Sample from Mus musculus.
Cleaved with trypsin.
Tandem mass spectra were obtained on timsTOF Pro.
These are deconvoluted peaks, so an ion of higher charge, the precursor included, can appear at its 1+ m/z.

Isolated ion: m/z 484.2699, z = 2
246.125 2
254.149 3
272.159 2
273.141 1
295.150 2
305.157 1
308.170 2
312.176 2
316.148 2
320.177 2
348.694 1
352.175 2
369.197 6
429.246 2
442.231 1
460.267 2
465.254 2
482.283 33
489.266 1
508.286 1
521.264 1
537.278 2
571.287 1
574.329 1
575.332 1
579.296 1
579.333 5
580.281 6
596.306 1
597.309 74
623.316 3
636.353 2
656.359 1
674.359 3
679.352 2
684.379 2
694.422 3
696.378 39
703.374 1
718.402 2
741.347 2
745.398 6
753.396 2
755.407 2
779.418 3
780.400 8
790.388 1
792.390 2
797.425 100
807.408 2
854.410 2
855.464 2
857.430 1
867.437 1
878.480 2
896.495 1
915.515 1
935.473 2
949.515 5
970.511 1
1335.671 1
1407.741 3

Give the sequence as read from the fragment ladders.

The uncharged mass of the precursor at m/z 484.2699 (2+) is 966.525 Da.

The y series goes from the C-terminus, and its starting value is water plus a proton (19.018):
y2 312.176: +293.158 = a gap (could be H + R, in either order)
y3 369.197: +57.021 = G
y4 482.283: +113.086 = L/I
y5 597.309: +115.026 = D
y6 696.378: +99.069 = V
y7 797.425: +101.047 = T
y8 896.495: +99.070 = V
Last y -> MH+ (whole peptide): 71.04 = A

Reading from the N-terminal end, the b series starts at a proton (1.007):
b? 272.159: +271.152 = residues left unassigned
b? 656.359: +384.200 = residues left unassigned
Remainder from the last b ion to MH+ minus water: 293.16 = a gap (could be H + R, in either order)

Together the steps give AVTVDLG<293.158>, with each open stretch written as its mass. Each L may be isoleucine.

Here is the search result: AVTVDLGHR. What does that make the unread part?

- HR: calculated 293.160, observed 293.158
Its calculated mass is 966.525 Da, and the precursor gives 966.525.

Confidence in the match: firm
Interpreted peaks:
254.15: b3-H2O
272.16: b3
295.15: y2-NH3
308.17: int(LGH)
312.18: y2
316.15: int(TVD)
348.69: y6²⁺
352.18: y3-NH3
369.20: y3
465.25: y4-NH3
482.28: y4
579.30: y5-H2O
580.28: y5-NH3
597.31: y5
656.36: b7
679.35: y6-NH3
696.38: y6
779.42: y7-H2O
780.40: y7-NH3
797.43: y7
878.48: y8-H2O
896.50: y8